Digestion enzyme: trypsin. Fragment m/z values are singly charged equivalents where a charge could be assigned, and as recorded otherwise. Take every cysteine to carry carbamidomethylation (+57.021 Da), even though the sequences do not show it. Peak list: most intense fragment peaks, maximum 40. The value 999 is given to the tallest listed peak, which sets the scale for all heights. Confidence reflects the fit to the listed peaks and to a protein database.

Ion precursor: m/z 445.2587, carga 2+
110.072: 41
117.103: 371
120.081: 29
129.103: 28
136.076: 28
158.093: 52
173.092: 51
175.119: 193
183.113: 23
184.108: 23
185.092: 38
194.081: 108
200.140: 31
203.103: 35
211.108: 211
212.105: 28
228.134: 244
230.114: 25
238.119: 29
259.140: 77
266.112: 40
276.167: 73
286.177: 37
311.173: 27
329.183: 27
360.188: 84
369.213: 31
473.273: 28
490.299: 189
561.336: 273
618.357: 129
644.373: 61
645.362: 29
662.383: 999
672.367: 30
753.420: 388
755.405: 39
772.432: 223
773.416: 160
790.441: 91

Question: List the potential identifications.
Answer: VQTALTTR, 99%

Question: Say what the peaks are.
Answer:
- 175.119: y1+
- 276.167: y2+
- 490.299: y4+
- 561.336: y5+
- 662.383: y6+
- 790.441: y7+
- 228.134: b2+
- 329.183: b3+
- 158.093: y1-NH3+
- 259.140: y2-NH3+
- 360.188: y3-NH3+
- 473.273: y4-NH3+
- 644.373: y6-H2O+
- 645.362: y6-NH3+
- 772.432: y7-H2O+
- 773.416: y7-NH3+
- 211.108: b2-NH3+
- 311.173: b3-H2O+
- 200.140: a2+
- 173.092: internal-TA
- 185.092: internal-TT-H2O
- 203.103: internal-TT
- 212.105: internal-QT-H2O
- 230.114: internal-QT
- 286.177: internal-TAL

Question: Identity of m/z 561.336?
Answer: Ion y5+ is the peak at m/z 561.336: the last 5 residues (ALTTR), charge 1+.